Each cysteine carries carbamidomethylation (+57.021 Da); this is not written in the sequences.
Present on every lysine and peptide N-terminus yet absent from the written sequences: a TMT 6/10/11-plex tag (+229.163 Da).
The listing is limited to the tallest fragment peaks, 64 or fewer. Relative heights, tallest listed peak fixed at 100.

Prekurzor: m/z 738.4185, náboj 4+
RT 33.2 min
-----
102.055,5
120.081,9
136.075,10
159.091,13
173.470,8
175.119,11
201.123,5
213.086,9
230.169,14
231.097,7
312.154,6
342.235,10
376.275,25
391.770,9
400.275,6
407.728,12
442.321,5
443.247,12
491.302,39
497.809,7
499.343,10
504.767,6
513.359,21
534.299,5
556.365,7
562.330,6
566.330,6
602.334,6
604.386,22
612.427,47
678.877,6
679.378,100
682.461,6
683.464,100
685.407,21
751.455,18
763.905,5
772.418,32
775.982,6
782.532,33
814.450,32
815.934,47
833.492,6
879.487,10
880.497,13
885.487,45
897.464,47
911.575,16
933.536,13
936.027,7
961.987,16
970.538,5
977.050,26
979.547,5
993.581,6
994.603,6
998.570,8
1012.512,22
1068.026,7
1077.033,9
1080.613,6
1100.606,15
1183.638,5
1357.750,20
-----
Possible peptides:
- AVVGEEALSAEDKLSLEFLDK (very high, 99%)
Elemental formula: C124[13C]12H223N26[15N]3O42; Precursor error: -2.4 ppm; Explained intensity: 37%; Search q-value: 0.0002; From protein: Vacuolar proton pump subunit B (CTHT_0005300, G0RY39); Residues: 412-432; Observed mass: 2949.645 Da; Order taken from the database: A1-V2, A10-E11
What each peak is: 376.275 = y1, 491.302 = y2, 604.386 = y3, 751.455 = y4, 880.497 = y5, 993.581 = y6, 1080.613 = y7, 775.982 = y9^2, 833.492 = y10^2, 933.536 = y12^2, 977.050 = y13^2, 400.275 = b2, 499.343 = b3, 556.365 = b4, 685.407 = b5, 814.450 = b6, 885.487 = b7, 998.570 = b8, 879.487 = b13^2, 936.027 = b14^2, 979.547 = b15^2, 1100.606 = b17^2, 970.538 = b15-18^2, 443.247 = internal-LSLE, 602.334 = internal-EDK, 102.055 = imm. E, 120.081 = imm. F, 230.169 = tag ion

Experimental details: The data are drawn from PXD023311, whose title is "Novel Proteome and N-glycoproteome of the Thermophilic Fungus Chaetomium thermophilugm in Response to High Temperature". Origin (species): Thermochaetoides thermophila. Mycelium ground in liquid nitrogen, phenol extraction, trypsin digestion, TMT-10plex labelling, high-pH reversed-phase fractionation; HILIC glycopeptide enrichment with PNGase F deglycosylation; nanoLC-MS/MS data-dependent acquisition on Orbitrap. Experimental condition: strain: CGMCC 3.17990; material: mycelium; medium: CCM medium; time: 3 days growth; temperature: 30, 50 and 55 °C mixed in one TMT set; fraction: 15. Enzyme used for proteolysis: trypsin. The peptide ions were fragmented by HCD; the mass spectrometer was Q Exactive Plus.